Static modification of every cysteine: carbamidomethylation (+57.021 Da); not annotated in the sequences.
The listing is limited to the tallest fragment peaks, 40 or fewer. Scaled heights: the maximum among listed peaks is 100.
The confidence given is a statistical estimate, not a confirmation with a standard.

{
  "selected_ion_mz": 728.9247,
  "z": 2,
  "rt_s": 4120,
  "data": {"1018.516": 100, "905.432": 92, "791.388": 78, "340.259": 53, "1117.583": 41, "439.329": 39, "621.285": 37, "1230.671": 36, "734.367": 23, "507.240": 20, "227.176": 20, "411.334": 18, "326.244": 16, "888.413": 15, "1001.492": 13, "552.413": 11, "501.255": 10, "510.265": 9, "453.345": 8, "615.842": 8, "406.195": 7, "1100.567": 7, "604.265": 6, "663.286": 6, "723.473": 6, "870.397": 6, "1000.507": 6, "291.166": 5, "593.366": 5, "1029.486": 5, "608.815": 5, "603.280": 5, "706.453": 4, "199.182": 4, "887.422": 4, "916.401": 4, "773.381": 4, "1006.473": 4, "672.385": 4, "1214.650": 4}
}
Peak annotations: {"1018.516": "y10", "905.432": "y9", "791.388": "y8", "340.259": "b3", "1117.583": "y11", "439.329": "b4", "621.285": "y6", "1230.671": "y12", "734.367": "y7", "507.240": "y5", "227.176": "b2", "411.334": "a4", "326.244": "internal ILV", "888.413": "y9-NH3", "1001.492": "y10-NH3", "552.413": "b5", "501.255": "y10-NH3^2", "615.842": "y12^2", "406.195": "y4", "1100.567": "y11-NH3", "604.265": "y6-NH3", "723.473": "b7", "1000.507": "y10-H2O", "291.166": "y3", "603.280": "y6-H2O", "706.453": "b7-NH3", "199.182": "a2", "887.422": "y9-H2O", "773.381": "y8-H2O", "672.385": "y13^2"}
Top hit: LILVLNGLNTDSGK
Confidence: 0.99
Monoisotopic mass: 1455.8297 Da
Mass error: +3.5 ppm
Residues the ladder does not order: S12-K14

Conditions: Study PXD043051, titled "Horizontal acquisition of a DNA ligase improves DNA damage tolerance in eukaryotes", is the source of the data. Taxonomy: Adineta vaga. Recorded for this sample: material: whole animal soluble protein extract. The protease used was trypsin. Mass spectrometer: timsTOF Pro.